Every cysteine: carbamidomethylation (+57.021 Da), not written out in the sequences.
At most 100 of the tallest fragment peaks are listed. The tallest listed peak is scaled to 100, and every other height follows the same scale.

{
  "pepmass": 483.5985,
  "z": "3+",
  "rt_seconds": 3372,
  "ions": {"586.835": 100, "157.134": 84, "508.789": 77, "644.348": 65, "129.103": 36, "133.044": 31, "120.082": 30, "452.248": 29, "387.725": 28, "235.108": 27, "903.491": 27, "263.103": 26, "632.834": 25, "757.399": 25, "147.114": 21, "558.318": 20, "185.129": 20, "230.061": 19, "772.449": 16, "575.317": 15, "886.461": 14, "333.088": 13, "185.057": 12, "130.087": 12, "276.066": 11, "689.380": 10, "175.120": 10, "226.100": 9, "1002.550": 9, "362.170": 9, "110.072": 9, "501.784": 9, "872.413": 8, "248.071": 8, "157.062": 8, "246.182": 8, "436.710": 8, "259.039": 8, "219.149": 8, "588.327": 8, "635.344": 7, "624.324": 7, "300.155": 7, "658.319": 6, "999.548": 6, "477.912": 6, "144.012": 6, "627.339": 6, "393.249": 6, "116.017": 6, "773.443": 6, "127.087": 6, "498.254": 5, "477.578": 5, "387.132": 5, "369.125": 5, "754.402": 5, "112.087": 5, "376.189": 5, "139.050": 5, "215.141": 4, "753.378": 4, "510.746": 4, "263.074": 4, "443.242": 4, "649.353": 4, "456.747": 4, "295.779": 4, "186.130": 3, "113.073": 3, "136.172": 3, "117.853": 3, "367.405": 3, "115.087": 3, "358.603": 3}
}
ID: ALDFVMKNHFVK
Confidence: 99%
Other candidates: nothing close
Mods: none
Calculated mass: 1447.7646 Da
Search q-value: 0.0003
From protein: Collagen alpha-3(VI) chain isoform X2 (COL6A3, A0A6J0UD58)
Protein positions: 1523-1534
Taxon: Pogona vitticeps
Neutral mass: 1447.774 Da
Residues the ladder does not order: N8-H9
Peak labels: 110.072 is H immonium | 120.082 is F immonium | 129.103 is y1-H2O | 130.087 is y1-NH3 | 147.114 is y1 | 157.134 is a2 | 185.129 is b2 | 186.130 is b2 isotope | 246.182 is y2 | 300.155 is b3 | 362.170 is internal DFV | 376.189 is internal LDF | 393.249 is y3 | 452.248 is y7++ | 477.912 is prec-NH3+++ | 501.784 is y8++ | 575.317 is y9++ | 624.324 is y10-NH3++ | 632.834 is y10++ | 644.348 is y5 | 689.380 is y11++ | 772.449 is y6 | 886.461 is y7-NH3 | 903.491 is y7 | 1002.550 is y8

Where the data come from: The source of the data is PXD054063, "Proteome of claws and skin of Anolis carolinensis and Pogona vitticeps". Species listed for the study: Anolis carolinensis and Pogona vitticeps. The study tests whether genes linked to claws (hair keratin homologs and epidermal differentiation complex genes EDYM1 and EDCCs) are expressed as proteins in lizard claws. Claws or claw-bearing toes and skin of the green anole and bearded dragon were compared by shotgun proteomics. The digestion used trypsin. The measurements used Orbitrap Exploris 480 as the mass spectrometer and HCD for fragmentation.